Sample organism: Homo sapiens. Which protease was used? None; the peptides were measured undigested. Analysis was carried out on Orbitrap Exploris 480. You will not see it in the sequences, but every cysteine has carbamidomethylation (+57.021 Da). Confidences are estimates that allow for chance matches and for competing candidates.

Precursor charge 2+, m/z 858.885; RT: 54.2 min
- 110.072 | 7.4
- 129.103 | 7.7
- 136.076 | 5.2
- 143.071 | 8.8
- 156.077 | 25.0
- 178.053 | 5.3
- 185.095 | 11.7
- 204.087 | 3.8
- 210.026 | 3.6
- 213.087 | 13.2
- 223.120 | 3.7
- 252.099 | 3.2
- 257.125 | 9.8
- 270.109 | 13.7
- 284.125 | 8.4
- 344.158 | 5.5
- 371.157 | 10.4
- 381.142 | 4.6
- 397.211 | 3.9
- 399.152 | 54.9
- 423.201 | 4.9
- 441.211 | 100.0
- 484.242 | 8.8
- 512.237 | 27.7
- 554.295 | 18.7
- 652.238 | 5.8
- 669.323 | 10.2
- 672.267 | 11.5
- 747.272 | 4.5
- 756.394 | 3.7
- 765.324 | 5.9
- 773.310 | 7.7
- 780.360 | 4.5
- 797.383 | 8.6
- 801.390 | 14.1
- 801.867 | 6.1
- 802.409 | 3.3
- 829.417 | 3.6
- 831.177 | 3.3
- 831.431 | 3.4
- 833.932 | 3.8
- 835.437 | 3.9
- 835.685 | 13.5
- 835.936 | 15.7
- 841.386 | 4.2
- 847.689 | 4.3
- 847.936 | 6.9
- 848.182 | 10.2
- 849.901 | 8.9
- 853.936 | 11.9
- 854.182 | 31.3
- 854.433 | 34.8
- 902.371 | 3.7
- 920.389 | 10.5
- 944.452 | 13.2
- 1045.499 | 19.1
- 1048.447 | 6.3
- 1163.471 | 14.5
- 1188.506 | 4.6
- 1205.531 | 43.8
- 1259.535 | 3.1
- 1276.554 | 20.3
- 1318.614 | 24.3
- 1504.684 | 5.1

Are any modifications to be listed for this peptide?
Negative.

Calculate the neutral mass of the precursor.
It is 1715.755 Da, since (m/z − 1.00728) × 2 gives that value.

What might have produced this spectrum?
DPGEICTFQDIPSTH
Conf.: 0.99

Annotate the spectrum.
imm(H) = 110.072, y(1) = 156.077, a(2) = 185.095, b(2) = 213.087, b(3)-H2O = 252.099, y(2) = 257.125, b(3) = 270.109, internal PGE = 284.125, y(3) = 344.158, a(4) = 371.157, b(4)-H2O = 381.142, internal PGEI = 397.211, b(4) = 399.152, y(4)-H2O = 423.201, y(4) = 441.211, a(5) = 484.242, b(5) = 512.237, y(5) = 554.295, y(6) = 669.323, b(6) = 672.267, b(7) = 773.310, y(7)-NH3 = 780.360, y(7) = 797.383, b(8)-H2O = 902.371, b(8) = 920.389, y(8) = 944.452, y(9) = 1045.499, b(9) = 1048.447, b(10) = 1163.471, y(10)-NH3 = 1188.506, y(10) = 1205.531, b(11)-NH3 = 1259.535, b(11) = 1276.554, y(11) = 1318.614, y(13) = 1504.684

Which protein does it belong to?
Mucin-6 (MUC6, Q6W4X9), residues 208 to 222.

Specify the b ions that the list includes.
b2, b3, b4, b5, b6, b7, b8, b9, b10 and b11.

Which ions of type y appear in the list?
y1, y2, y3, y4, y5, y6, y7, y8, y9, y10, y11 and y13.